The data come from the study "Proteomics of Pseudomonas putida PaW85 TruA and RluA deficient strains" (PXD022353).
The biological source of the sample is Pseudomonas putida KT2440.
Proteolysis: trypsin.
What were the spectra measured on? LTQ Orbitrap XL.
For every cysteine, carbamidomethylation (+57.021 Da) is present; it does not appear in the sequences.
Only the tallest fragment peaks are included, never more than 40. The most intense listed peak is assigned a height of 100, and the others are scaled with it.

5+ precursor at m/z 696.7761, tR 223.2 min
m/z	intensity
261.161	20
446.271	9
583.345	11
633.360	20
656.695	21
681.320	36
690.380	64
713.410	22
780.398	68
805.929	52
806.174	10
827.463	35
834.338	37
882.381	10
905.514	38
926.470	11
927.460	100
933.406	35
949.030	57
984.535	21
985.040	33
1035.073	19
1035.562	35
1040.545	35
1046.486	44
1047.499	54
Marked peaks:
446.271 y4
713.410 y13^2
827.463 y15^2 +EV
905.514 y17^2 +GV
949.030 y18^2 +S
984.535 y19^2 +A
656.695 y19^3
1035.073 y20^2 +T
690.380 y20^3
261.161 b2 +LF
985.040 y19^2 iso1
Sequence: LFGSIGTHDIADALTASGVEVAKAEVRLPN[Deamidated]GTIR (50%)